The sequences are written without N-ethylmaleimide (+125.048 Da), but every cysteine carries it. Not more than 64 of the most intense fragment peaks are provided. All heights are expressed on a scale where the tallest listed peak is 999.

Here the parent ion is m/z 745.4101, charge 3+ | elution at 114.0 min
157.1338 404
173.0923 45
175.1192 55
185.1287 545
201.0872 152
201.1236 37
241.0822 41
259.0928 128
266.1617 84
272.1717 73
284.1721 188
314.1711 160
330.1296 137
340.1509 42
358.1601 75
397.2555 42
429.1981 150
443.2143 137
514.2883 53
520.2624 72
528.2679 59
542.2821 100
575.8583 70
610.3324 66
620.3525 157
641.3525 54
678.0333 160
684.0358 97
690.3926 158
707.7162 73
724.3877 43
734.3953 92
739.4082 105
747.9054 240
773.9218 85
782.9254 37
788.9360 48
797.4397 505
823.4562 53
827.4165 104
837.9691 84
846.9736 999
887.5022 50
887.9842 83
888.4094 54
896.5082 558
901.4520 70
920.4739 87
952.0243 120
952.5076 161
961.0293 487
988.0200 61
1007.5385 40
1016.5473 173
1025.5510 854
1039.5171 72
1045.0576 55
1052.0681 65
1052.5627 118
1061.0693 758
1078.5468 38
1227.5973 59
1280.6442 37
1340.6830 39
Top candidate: IAEEVVVDNDREKLNLLHK
Reliability: high
Mods: none
Molecular formula: C97H164N28O32
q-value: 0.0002
Observed mass: 2233.208 Da
Order not fixed by the main ion series: N9-D10, R11-L16, H18-K19
Annotated peaks: 157.1338 (a2), 173.0923 (int. AE-CO), 185.1287 (b2), 201.0872 (int. AE), 241.0822 (int. EE-H2O), 259.0928 (int. EE), 266.1617 (y2-H2O), 284.1721 (y2), 314.1711 (b3), 330.1296 (int. AEE), 340.1509 (int. EEV-H2O), 358.1601 (int. EEV), 397.2555 (y3), 429.1981 (int. AEEV), 443.2143 (b4), 514.2883 (a5), 542.2821 (b5), 575.8583 (y9^2), 641.3525 (b6), 684.0358 (y17^3), 690.3926 (y11^2), 707.7162 (y18^3), 739.4082 (parent-H2O^3), 747.9054 (y12^2), 797.4397 (y13^2), 837.9691 (y14-H2O^2), 846.9736 (y14^2), 887.5022 (y15-H2O^2), 896.5082 (y15^2), 952.0243 (y16-H2O^2), 952.5076 (y16-NH3^2), 961.0293 (y16^2), 1016.5473 (y17-H2O^2), 1025.5510 (y17^2), 1052.0681 (y18-H2O^2), 1052.5627 (y18-NH3^2), 1061.0693 (y18^2)

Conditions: Organism of origin: Drosophila melanogaster. The sample: strain: S2R+; material: cells; genotype: control knockdown (lacZ dsRNA). Cleaved with trypsin. Instrument: Q Exactive Plus, HCD.